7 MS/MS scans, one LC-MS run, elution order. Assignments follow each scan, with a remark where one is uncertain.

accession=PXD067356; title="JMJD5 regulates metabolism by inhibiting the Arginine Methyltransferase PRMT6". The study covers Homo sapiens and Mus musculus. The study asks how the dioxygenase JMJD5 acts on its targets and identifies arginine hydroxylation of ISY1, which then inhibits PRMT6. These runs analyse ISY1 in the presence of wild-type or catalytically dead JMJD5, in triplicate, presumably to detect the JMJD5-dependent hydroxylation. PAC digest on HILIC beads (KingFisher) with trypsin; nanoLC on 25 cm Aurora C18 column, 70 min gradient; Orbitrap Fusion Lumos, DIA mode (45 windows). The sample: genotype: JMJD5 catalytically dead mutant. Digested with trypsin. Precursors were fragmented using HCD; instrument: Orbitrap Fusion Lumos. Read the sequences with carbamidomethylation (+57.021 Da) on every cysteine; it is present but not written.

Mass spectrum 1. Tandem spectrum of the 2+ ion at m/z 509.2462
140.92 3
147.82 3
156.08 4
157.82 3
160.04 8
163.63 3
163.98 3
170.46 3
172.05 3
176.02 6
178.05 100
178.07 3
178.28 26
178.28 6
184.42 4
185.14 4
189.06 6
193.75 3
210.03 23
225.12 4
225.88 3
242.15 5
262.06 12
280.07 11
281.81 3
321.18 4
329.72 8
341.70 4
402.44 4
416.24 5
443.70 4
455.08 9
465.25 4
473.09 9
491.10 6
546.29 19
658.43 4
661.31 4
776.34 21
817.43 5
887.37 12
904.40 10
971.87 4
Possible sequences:
#1 IQDDPQSSK | fairly confident
Molecular formula: C41H68N12O18; Monoisotopic mass: 1016.4775 Da; Bonds covered: 6 of 8
Identified fragments:
140.92 3 ?
147.82 3 ?
156.08 4 ?
157.82 3 ?
160.04 8 ?
163.63 3 ?
163.98 3 ?
170.46 3 ?
172.05 3 ?
176.02 6 ?
178.05 100 ?
178.07 3 ?
178.28 26 ?
178.28 6 ?
184.42 4 ?
185.14 4 ?
189.06 6 ?
193.75 3 ?
210.03 23 ?
225.12 4 y4^2+
225.88 3 ?
242.15 5 b2
262.06 12 ?
280.07 11 ?
281.81 3 ?
321.18 4 y3
329.72 8 ?
341.70 4 ?
402.44 4 ?
416.24 5 ?
443.70 4 y8-H2O^2+
455.08 9 ?
465.25 4 ?
473.09 9 ?
491.10 6 ?
546.29 19 y5
658.43 4 ?
661.31 4 y6
776.34 21 y7
817.43 5 ?
887.37 12 y8-NH3
904.40 10 y8
971.87 4 ?

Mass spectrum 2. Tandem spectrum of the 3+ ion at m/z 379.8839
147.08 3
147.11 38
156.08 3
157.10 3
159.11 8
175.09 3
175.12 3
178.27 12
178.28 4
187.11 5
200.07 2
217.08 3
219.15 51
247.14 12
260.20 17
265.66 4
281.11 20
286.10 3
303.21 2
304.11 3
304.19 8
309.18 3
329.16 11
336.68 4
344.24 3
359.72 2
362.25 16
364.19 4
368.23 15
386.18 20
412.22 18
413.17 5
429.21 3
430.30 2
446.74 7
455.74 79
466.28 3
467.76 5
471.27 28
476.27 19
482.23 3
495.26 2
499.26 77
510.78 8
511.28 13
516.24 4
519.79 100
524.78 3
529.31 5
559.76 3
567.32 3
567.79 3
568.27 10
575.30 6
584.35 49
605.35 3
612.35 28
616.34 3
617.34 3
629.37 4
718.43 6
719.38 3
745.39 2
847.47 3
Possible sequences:
#1 VSSEIRYRK | fairly confident
Molecular formula: C49H84N16O15; Monoisotopic mass: 1136.6302 Da; Bonds covered: 6 of 8
Identified fragments:
147.08 3 ?
147.11 38 y1
156.08 3 ?
157.10 3 ?
159.11 8 a2
175.09 3 ?
175.12 3 ?
178.27 12 ?
178.28 4 ?
187.11 5 b2
200.07 2 ?
217.08 3 ?
219.15 51 ?
247.14 12 ?
260.20 17 ?
265.66 4 ?
281.11 20 ?
286.10 3 internal-SSE-H2O
303.21 2 y2
304.11 3 internal-SSE
304.19 8 ?
309.18 3 ?
329.16 11 ?
336.68 4 ?
344.24 3 ?
359.72 2 y5-NH3^2+
362.25 16 ?
364.19 4 ?
368.23 15 y5^2+
386.18 20 ?
412.22 18 ?
413.17 5 ?
429.21 3 ?
430.30 2 ?
446.74 7 ?
455.74 79 ?
466.28 3 y3
467.76 5 y7-NH3^2+
471.27 28 ?
476.27 19 y7^2+
482.23 3 ?
495.26 2 ?
499.26 77 ?
510.78 8 y8-H2O^2+
511.28 13 y8-NH3^2+
516.24 4 ?
519.79 100 y8^2+
524.78 3 ?
529.31 5 ?
559.76 3 ?
567.32 3 ?
567.79 3 ?
568.27 10 ?
575.30 6 ?
584.35 49 ?
605.35 3 y4-NH3
612.35 28 ?
616.34 3 ?
617.34 3 ?
629.37 4 ?
718.43 6 y5-NH3
719.38 3 ?
745.39 2 ?
847.47 3 y6-NH3

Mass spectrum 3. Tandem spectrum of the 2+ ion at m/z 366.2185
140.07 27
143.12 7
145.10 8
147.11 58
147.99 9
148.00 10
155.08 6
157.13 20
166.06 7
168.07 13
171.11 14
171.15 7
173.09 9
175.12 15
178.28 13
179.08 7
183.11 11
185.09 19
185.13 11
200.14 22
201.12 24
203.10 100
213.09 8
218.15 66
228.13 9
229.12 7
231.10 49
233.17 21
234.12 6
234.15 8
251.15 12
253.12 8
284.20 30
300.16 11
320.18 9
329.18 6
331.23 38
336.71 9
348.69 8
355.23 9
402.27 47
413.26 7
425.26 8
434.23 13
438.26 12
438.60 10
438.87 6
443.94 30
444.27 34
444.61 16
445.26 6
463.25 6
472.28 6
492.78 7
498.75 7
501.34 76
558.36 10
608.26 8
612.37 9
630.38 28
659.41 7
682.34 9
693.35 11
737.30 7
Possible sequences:
#1 TEVALAK | fairly confident
Molecular formula: C32H58N8O11; Monoisotopic mass: 730.4225 Da; Bonds covered: 6 of 6
Identified fragments:
140.07 27 ?
143.12 7 internal-VA-CO
145.10 8 ?
147.11 58 y1
147.99 9 ?
148.00 10 ?
155.08 6 ?
157.13 20 internal-AL-CO
166.06 7 ?
168.07 13 ?
171.11 14 internal-VA
171.15 7 ?
173.09 9 ?
175.12 15 ?
178.28 13 ?
179.08 7 ?
183.11 11 ?
185.09 19 ?
185.13 11 internal-AL
200.14 22 y2-H2O
201.12 24 y2-NH3
203.10 100 a2
213.09 8 b2-H2O
218.15 66 y2
228.13 9 ?
229.12 7 internal-EV
231.10 49 b2
233.17 21 ?
234.12 6 ?
234.15 8 ?
251.15 12 ?
253.12 8 ?
284.20 30 internal-VAL
300.16 11 internal-EVA
320.18 9 ?
329.18 6 ?
331.23 38 y3
336.71 9 ?
348.69 8 ?
355.23 9 internal-VALA
402.27 47 y4
413.26 7 ?
425.26 8 ?
434.23 13 ?
438.26 12 ?
438.60 10 ?
438.87 6 ?
443.94 30 ?
444.27 34 ?
444.61 16 ?
445.26 6 ?
463.25 6 ?
472.28 6 ?
492.78 7 ?
498.75 7 ?
501.34 76 y5
558.36 10 ?
608.26 8 ?
612.37 9 y6-H2O
630.38 28 y6
659.41 7 ?
682.34 9 ?
693.35 11 ?
737.30 7 ?

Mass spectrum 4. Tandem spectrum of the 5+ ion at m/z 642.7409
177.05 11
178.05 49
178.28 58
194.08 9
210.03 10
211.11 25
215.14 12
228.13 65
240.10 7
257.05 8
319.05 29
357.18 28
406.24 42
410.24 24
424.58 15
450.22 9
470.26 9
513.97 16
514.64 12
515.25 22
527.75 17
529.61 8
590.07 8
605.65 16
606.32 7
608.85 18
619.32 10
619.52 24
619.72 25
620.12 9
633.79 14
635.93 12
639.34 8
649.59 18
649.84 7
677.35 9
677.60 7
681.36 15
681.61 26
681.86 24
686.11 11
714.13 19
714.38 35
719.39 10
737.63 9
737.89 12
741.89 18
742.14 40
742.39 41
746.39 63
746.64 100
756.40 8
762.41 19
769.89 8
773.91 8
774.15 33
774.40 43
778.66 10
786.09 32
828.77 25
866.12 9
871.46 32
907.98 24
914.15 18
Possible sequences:
#1 VQELQQQAEGRKPSGVSQEALRRQGSASGK | fairly confident
Molecular formula: C131H225N47O47; Monoisotopic mass: 3208.6661 Da; Bonds covered: 10 of 29
Identified fragments:
177.05 11 ?
178.05 49 ?
178.28 58 ?
194.08 9 ?
210.03 10 ?
211.11 25 b2-NH3
215.14 12 ?
228.13 65 b2
240.10 7 ?
257.05 8 ?
319.05 29 ?
357.18 28 b3
406.24 42 ?
410.24 24 ?
424.58 15 ?
450.22 9 ?
470.26 9 b4
513.97 16 ?
514.64 12 ?
515.25 22 ?
527.75 17 ?
529.61 8 ?
590.07 8 ?
605.65 16 y18^3+
606.32 7 ?
608.85 18 ?
619.32 10 ?
619.52 24 ?
619.72 25 ?
620.12 9 ?
633.79 14 ?
635.93 12 ?
639.34 8 prec-NH3^5+
649.59 18 ?
649.84 7 ?
677.35 9 ?
677.60 7 ?
681.36 15 ?
681.61 26 ?
681.86 24 ?
686.11 11 ?
714.13 19 ?
714.38 35 ?
719.39 10 y21^3+
737.63 9 ?
737.89 12 y14^2+
741.89 18 ?
742.14 40 ?
742.39 41 ?
746.39 63 ?
746.64 100 ?
756.40 8 ?
762.41 19 y22^3+
769.89 8 ?
773.91 8 ?
774.15 33 ?
774.40 43 ?
778.66 10 ?
786.09 32 y23^3+
828.77 25 y24^3+
866.12 9 ?
871.46 32 y25^3+
907.98 24 y18^2+
914.15 18 y26^3+

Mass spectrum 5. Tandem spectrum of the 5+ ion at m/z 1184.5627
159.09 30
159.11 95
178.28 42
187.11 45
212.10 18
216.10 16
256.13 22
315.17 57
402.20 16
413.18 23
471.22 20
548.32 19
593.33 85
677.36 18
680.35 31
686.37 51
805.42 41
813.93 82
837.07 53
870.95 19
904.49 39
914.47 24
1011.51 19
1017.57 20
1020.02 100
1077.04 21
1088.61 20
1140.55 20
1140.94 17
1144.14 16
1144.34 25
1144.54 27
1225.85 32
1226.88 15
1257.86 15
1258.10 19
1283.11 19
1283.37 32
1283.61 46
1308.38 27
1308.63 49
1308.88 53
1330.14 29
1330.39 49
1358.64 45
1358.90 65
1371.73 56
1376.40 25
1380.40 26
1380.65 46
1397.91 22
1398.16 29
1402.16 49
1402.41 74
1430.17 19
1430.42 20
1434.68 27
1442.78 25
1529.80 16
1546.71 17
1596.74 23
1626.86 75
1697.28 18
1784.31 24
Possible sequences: unassigned

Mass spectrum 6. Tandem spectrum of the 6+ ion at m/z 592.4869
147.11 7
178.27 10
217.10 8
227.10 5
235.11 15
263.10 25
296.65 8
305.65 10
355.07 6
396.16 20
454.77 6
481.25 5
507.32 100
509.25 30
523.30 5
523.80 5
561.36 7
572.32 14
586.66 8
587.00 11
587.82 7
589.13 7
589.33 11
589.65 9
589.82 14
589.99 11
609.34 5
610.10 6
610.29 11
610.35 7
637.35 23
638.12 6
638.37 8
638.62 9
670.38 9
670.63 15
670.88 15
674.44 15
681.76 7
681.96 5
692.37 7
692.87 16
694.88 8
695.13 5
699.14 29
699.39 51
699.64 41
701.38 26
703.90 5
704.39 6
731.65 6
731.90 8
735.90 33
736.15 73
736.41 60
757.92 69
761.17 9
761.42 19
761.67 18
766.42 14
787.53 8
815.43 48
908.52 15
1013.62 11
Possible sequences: unidentified

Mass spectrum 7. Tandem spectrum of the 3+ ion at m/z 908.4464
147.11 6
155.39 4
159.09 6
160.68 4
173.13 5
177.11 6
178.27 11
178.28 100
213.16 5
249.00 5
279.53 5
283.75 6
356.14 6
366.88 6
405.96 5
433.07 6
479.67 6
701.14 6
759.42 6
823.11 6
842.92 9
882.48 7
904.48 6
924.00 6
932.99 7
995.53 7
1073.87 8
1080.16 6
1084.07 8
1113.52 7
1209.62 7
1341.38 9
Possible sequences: no confident match